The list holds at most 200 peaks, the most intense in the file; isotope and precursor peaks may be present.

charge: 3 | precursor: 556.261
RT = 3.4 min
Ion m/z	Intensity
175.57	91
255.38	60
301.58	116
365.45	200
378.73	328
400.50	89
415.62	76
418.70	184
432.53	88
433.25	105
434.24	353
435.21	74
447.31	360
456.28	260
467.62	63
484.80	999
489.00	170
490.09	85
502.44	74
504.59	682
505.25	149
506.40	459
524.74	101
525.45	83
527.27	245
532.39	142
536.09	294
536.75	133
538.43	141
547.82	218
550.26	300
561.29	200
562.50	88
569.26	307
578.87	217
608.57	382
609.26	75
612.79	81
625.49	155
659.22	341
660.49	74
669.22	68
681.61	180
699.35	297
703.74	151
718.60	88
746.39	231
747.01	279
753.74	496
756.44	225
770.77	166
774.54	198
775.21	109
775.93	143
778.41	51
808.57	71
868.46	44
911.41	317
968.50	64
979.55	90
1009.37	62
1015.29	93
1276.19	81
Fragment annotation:
ion	m/z
y5	659.22
y7 +HD	911.41
y7²⁺	456.28
y8 +G	968.50
y8²⁺	484.80
b1 +[TMTpro]-E	434.24
b3 +QH	699.35
b4 +G	756.44
b4²⁺	378.73
b5²⁺ +H	447.31
b6²⁺ +D	504.59
b7²⁺ +E	569.26
b8²⁺ +S	612.79
b10²⁺ +MH	747.01
b9-H2O²⁺	669.22
precursor-H2O³⁺	550.26
b1 M+1	435.21
Best candidate: [TMTpro]-EQHGHDESMHR (very high)
Modified residues: a TMTpro tag on the N-terminus; Elemental formula: C61[13C]7H104N22[15N]2O23S; Theoretical neutral mass: 1665.7602 Da; Share of listed intensity explained: 44%; Cleavages seen: 8 of 10; Protein match: Probable D-lactate dehydrogenase, mitochondrial (Ldhd, Q7TNG8); Neutral mass: 1665.761 Da; Order not shown by the fragments: Q2-H3, M9-H10

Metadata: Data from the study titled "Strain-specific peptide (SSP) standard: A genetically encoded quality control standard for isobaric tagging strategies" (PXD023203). Species: Mus musculus. Recorded for this sample: material: liver; mixed channels: liver from 8 mouse strains (129S1/SvImJ, A/J, C57BL/6J, CAST/EiJ, NOD/ShiLtJ, NZO/HlLtJ, PWK/PhJ, WSB/EiJ). Cleavage enzyme: trypsin. Which instrument and fragmentation? Orbitrap Eclipse and CID. Fragment tolerance: 0.5 m/z.